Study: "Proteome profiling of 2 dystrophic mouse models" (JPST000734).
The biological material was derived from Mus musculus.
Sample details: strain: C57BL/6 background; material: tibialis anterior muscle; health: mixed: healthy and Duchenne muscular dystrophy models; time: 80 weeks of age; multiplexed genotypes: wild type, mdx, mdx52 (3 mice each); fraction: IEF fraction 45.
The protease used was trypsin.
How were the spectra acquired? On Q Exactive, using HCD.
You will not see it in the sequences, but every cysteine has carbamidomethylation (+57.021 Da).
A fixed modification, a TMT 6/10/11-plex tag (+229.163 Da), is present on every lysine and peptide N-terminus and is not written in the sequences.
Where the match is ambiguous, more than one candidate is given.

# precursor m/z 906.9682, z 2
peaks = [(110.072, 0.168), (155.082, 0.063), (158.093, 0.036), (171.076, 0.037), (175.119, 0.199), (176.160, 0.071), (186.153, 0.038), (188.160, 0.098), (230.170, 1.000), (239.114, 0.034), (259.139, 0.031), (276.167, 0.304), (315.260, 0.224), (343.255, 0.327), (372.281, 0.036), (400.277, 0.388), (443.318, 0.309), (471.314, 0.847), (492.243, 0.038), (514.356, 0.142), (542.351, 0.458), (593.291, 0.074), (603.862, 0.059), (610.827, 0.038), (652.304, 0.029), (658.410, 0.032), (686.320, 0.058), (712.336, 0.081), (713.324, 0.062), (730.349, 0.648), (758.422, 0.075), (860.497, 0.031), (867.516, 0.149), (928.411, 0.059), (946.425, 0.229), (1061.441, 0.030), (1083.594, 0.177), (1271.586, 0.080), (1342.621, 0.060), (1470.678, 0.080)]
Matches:
* LGAAPLDTDHTSETR, 99%
Chemical formula: C73[13C]4H126N21[15N]O28 | Theoretical neutral mass: 1811.9216 Da | Intensity explained: 91% | Source protein: Cardiomyopathy-associated protein 5 (Cmya5, E9QLJ0) | Taxon: Mus musculus | Residues whose order the peaks leave open: P5-L6, T8-D9, S12-E13
Peak annotations: tag ion at 230.17 | b3 at 471.31 | y6 at 730.35 | b4 at 542.35 | b2 at 400.28 | b1 at 343.26 | a3 at 443.32 | y2 at 276.17 | y8 at 946.43 | a1 at 315.26 | y1 at 175.12 | b9 at 1083.59 | imm. H at 110.07 | b7 at 867.52 | a4 at 514.36 | y6-18 at 712.34 | y11 at 1271.59 | y14 at 1470.68 | y5 at 593.29 | y6-17 at 713.32 | y12 at 1342.62 | y8-18 at 928.41 | b10(2+) at 610.83 | y4 at 492.24 | y1-17 at 158.09 | a2 at 372.28 | internal HT at 239.11 | y2-17 at 259.14 | y9 at 1061.44